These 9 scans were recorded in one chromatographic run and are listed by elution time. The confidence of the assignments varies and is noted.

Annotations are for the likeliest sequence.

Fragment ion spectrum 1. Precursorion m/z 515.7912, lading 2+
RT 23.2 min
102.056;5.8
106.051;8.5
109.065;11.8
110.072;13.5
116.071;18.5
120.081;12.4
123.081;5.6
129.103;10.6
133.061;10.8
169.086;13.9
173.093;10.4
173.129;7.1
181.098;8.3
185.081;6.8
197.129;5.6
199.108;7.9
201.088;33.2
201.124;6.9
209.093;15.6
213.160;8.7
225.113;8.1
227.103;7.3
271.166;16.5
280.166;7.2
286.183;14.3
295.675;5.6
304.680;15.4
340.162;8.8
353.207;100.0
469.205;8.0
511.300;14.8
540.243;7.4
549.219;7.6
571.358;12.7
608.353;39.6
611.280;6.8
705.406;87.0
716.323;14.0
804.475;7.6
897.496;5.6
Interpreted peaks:
mz,ion
102.06,a1
116.07,y1
197.13,internal-PV
199.11,a2
209.09,b2-H2O
227.10,b2
304.68,y6 2+
353.21,y7 2+
511.30,y5
608.35,y6
705.41,y7
804.48,y8
897.50,b9-H2O
Rank 1: EPVPPPRAAP
Est. probability: 98%

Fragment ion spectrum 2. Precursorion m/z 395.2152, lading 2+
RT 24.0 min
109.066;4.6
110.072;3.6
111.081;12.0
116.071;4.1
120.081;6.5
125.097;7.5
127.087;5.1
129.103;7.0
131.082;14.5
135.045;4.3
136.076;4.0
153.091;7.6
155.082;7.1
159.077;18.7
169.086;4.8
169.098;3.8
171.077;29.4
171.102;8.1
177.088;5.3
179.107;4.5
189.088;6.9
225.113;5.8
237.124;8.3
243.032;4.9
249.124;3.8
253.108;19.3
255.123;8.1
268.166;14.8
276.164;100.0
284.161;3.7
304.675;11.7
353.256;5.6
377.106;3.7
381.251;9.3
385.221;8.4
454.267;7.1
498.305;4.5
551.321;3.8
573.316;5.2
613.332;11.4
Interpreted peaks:
mz,ion
159.08,y2-H2O
177.09,y2
268.17,b3
353.26,a4
381.25,b4
613.33,b6
Rank 1: VPAIMTSA
Est. probability: 20%
Runners-up: RLDIDSA (prob. 15%); another sequence or form (prob. 65%)
Another sequence also explains some of the peaks.

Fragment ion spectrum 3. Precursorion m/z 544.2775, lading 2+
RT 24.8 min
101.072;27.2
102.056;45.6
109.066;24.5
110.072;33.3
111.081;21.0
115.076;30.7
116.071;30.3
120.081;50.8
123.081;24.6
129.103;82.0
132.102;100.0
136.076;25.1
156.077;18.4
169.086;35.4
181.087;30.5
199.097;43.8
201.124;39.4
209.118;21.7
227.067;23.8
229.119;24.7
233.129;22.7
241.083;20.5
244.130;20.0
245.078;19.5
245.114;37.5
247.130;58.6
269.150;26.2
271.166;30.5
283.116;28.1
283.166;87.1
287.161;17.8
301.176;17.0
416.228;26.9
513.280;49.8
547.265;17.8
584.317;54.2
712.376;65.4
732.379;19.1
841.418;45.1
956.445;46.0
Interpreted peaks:
mz,ion
101.07,imm Q
102.06,imm E
132.10,y1
229.12,y2-H2O
247.13,y2
513.28,b5
584.32,b6
712.38,b7
841.42,b8
956.45,b9
Rank 1: IRGADAQEDL
Est. probability: 98%

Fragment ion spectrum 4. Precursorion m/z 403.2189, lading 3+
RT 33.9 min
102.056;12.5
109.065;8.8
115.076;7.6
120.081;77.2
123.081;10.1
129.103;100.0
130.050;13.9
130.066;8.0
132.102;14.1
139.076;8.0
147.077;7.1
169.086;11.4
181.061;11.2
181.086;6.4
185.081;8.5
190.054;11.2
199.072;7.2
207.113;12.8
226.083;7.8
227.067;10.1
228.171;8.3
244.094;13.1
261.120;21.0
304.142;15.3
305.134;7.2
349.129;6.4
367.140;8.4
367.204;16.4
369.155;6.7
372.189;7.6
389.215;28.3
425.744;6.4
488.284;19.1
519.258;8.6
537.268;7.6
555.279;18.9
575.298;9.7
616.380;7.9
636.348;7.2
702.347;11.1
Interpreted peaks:
mz,ion
102.06,a1
120.08,imm F
130.05,y1-NH3
147.08,y1
227.07,b2-H2O
228.17,internal-VK
244.09,y2-NH3
261.12,y2
372.19,y3-NH3
389.22,y3
425.74,y7 2+
488.28,y4
555.28,b5-H2O
702.35,b6-H2O
Rank 1: EDLKSFVKNQ
Est. probability: 90%

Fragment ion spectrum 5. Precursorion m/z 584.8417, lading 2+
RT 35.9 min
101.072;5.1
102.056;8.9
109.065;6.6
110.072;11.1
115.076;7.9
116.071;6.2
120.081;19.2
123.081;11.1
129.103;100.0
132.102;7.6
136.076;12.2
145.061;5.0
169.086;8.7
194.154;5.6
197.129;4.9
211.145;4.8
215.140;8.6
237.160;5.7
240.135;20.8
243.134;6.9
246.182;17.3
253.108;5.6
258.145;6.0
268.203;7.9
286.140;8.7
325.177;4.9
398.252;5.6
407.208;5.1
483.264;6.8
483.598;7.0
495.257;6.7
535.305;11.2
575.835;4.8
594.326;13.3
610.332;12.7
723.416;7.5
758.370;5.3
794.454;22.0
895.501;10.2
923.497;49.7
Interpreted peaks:
mz,ion
101.07,a2
102.06,imm E
246.18,y2
398.25,b4
575.84,precursor-H2O 2+
610.33,b6
723.42,b7
794.45,b8
895.50,a9
923.50,b9
Rank 1: GALRPDLAEKV
Est. probability: 95%

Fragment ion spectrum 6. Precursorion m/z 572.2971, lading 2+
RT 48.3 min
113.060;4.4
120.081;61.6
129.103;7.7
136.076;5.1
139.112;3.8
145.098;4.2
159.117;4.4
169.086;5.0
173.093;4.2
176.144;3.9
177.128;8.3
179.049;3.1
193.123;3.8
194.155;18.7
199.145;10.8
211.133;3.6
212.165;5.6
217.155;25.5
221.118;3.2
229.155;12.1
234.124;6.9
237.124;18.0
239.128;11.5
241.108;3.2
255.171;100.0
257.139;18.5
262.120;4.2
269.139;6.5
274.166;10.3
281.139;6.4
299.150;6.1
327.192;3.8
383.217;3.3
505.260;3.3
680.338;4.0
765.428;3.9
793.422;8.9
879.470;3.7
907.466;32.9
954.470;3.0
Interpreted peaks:
mz,ion
120.08,imm F
136.08,imm Y
145.10,a2
173.09,b2
237.12,y2
680.34,b6
765.43,a7
793.42,b7
879.47,a8
907.47,b8
954.47,y8-NH3
Rank 1: ATSRYTLNFA
Est. probability: 85%
Runners-up: another sequence or form (prob. 15%)

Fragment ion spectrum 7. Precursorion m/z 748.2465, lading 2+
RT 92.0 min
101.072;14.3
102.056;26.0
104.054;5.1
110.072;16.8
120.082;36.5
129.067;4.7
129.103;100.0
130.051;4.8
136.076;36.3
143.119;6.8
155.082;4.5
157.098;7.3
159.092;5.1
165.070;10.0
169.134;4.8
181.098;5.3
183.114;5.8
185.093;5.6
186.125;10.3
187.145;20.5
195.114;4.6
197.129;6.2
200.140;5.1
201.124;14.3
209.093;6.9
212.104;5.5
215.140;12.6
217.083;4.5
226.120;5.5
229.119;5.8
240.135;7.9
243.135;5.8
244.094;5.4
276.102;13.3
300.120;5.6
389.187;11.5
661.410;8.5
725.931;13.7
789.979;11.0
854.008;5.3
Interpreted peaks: nothing assigned
Rank 1: no reliable match

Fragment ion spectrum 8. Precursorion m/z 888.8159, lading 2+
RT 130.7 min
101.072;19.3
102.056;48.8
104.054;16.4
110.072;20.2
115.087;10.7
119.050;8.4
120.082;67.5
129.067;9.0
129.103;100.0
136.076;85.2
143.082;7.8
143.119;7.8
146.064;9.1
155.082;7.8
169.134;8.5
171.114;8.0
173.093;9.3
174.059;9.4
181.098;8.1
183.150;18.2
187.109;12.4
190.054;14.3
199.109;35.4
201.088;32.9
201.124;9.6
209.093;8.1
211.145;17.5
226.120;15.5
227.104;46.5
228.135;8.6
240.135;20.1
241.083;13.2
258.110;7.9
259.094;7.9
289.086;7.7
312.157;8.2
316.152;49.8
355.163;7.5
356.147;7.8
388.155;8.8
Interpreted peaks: nothing assigned
Rank 1: unassigned

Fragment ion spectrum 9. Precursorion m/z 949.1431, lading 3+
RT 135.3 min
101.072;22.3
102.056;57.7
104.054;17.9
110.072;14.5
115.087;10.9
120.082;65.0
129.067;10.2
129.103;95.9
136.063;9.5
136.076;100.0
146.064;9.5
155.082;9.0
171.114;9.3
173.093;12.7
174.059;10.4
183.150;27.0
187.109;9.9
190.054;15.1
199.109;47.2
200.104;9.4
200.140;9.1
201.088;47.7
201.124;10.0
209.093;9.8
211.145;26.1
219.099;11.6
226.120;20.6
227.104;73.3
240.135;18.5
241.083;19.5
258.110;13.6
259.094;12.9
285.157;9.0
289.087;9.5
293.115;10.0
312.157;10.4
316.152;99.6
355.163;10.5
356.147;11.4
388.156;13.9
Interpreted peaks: nothing assigned
Rank 1: no reliable match

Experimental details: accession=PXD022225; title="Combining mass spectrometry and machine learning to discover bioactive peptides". Species sampled: Mus musculus. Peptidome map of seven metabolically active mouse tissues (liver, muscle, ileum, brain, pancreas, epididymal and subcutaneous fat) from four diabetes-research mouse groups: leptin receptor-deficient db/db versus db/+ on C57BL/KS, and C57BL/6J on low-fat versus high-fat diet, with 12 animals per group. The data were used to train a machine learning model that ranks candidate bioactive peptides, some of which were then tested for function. Sample conditions: material: brain; strain: C57BL/KS; genotype: Lepr db/+; health: lean control; time: age 15 weeks. Digestion protocol: none (no protease). Acquired with HCD fragmentation.